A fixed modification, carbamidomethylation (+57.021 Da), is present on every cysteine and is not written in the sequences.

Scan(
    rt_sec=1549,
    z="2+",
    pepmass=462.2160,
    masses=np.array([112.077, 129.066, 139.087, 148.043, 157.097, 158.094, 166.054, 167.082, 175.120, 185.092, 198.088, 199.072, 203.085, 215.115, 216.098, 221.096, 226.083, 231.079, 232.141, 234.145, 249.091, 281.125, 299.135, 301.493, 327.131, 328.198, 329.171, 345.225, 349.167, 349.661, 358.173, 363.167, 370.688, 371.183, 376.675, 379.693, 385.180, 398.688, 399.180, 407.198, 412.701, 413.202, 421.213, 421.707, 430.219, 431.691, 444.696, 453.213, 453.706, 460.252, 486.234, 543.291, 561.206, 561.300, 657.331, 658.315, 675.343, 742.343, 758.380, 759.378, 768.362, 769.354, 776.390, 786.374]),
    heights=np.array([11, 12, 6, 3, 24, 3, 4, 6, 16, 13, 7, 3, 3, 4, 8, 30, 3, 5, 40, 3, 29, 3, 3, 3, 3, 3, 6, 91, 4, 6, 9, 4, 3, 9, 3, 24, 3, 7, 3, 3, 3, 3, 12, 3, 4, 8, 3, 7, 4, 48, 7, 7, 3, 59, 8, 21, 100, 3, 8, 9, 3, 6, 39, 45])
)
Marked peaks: y1 = 175.120, y2 = 232.141, y3 = 345.225, y4 = 460.252, y5 = 561.300, y6 = 675.343, y7 = 776.390, b2 = 249.091, y1-NH3 = 158.094, y2-NH3 = 215.115, y3-NH3 = 328.198, y5-H2O = 543.291, y6-H2O = 657.331, y6-NH3 = 658.315, y6-H2O++ = 329.171, y7-H2O = 758.380, y7-H2O++ = 379.693, b2-CH4SO = 185.092, b2-H2O = 231.079, b3-CH4SO = 299.135, a2 = 221.096, precursor-CH4SO++ = 430.219, precursor-H2O++ = 453.213, precursor-NH3++ = 453.706, int(TN-H2O) = 198.088, int(TN) = 216.098
Peptide candidates:
* M[+15.9949]TNTDLGR (99%)
Modified residues: oxidation on M1 | Chemical formula: C35H62N12O15S | Intensity explained: 70% | Precursor neutral mass: 922.417 Da

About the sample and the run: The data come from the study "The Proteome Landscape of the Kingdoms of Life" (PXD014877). Recorded for this sample: organism: Gallus gallus; fraction: high-pH fraction 7. Proteolysis was carried out with trypsin. Acquisition details: instrument Q Exactive, fragmentation HCD.